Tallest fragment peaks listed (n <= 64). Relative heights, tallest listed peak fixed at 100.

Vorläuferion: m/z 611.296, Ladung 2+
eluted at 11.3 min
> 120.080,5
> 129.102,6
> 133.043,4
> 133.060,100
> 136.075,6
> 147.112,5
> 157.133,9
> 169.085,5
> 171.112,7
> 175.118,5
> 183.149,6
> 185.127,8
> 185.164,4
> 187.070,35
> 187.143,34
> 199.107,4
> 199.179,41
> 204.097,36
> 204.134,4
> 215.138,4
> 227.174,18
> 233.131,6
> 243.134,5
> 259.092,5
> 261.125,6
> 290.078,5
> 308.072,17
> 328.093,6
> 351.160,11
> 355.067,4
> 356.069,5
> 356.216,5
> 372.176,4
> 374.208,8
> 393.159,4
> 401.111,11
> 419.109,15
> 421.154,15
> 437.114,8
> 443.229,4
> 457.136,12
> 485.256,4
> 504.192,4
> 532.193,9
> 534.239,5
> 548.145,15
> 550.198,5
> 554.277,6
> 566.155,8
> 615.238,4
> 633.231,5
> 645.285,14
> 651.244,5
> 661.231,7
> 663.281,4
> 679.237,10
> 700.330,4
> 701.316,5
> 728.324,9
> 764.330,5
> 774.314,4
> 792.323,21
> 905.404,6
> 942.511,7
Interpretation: LIEEC(cam)M(ox)ILAN, probability 99%
PTMs: carbamidomethylation on C5 and oxidation on M6; Molecular formula: C51H88N12O18S2; Monoisotopic mass: 1220.5781 Da; Explained intensity: 63%; Bond coverage: 8 of 9; Measured neutral mass: 1220.577 Da
Fragment assignments: 133.04: immonium C(cam); 133.06: y1; 157.13: LA-CO internal; 185.13: LA internal; 187.07: y2-NH3; 199.18: a2; 204.10: y2; 215.14: IE-CO internal; 227.17: b2; 233.13: M(ox)I-CO internal; 243.13: IE internal; 259.09: EE internal; 261.13: M(ox)I internal; 290.08: EC(cam) internal; 308.07: C(cam)M(ox) internal; 356.22: b3; 372.18: IEE internal; 374.21: M(ox)IL internal; 421.15: C(cam)M(ox)I internal; 437.11: EC(cam)M(ox) internal; 485.26: b4; 534.24: C(cam)M(ox)IL internal; 550.20: EC(cam)M(ox)I internal; 566.16: EEC(cam)M(ox) internal; 645.29: b5; 728.32: b6-CH4SO; 764.33: a6; 774.31: b6-H2O; 792.32: b6; 905.40: b7

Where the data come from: Cleaved with trypsin. Fragmentation by HCD; spectra measured on Q Exactive HF.